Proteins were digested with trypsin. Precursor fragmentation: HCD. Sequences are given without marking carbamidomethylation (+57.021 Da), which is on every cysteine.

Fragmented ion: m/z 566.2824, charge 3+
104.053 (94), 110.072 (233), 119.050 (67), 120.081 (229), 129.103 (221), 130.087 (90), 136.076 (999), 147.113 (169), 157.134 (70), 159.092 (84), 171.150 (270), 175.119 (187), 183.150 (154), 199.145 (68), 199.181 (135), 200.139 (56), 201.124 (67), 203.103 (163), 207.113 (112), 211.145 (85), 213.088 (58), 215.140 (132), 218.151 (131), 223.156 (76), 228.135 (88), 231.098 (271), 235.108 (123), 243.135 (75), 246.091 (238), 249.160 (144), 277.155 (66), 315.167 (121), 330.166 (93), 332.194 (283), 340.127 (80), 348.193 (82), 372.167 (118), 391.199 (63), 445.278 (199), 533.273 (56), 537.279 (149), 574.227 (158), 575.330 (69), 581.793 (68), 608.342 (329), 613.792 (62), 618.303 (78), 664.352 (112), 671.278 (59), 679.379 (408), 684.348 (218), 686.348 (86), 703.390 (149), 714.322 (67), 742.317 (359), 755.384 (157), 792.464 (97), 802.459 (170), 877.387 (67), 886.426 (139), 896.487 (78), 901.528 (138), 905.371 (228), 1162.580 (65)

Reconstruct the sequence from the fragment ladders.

Precursor at m/z 566.2824 and 3+, hence neutral mass 1695.825 Da.

In the y series, reading runs from the C-terminus and begins at water plus a proton (19.018):
y1 147.113: +128.095 = K
y2 218.151: +71.038 = A
y3 332.194: +114.043 = N
y4 445.278: +113.084 = L/I
y5 608.342: +163.064 = Y
y6 679.379: +71.037 = A
y7 792.464: +113.085 = L/I
The whole peptide (MH+) lies 904.37 above the last y ion, matching a gap that this step does not resolve

b series, N-terminal end first, starting from the mass of a proton (1.007):
b2 235.108: +234.101 = possibly A + Y, or F + S, or H + P (order not shown)
b3 372.167: +137.059 = H
b5 574.227: +202.060 = possibly A + M, or D + S (order not shown)
b6 671.278: +97.051 = P
b7 742.317: +71.039 = A

Between the cleavages of b 742.317 and y 792.464, by the precursor mass: 163.06 = Y

Together the steps give <gap 234.101>H<gap 202.060>PAYLAYLNAK, with each open stretch written as its mass. Any L could be I.

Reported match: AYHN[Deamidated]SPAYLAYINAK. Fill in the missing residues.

The gap of 234.101 is AY, calculated 234.100.
The gap of 202.060 is N[Deamidated]S, calculated 202.059.
Its calculated mass is 1695.826 Da, and the precursor gives 1695.825.

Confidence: 95%
Fragment assignments:
mz,ion
110.07,Imm-H
129.10,y1-H2O
130.09,y1-NH3
136.08,Imm-Y
147.11,y1
200.14,y2-H2O
201.12,y2-NH3
207.11,a2
218.15,y2
228.14,IN internal
235.11,b2
249.16,YL-CO internal
277.16,YL internal
315.17,y3-NH3
332.19,y3
340.13,HN[Deamidated]S internal
348.19,AYL internal
372.17,b3
391.20,YIN internal
445.28,y4
574.23,b5
608.34,y5
671.28,b6
679.38,y6
714.32,a7
742.32,b7
792.46,y7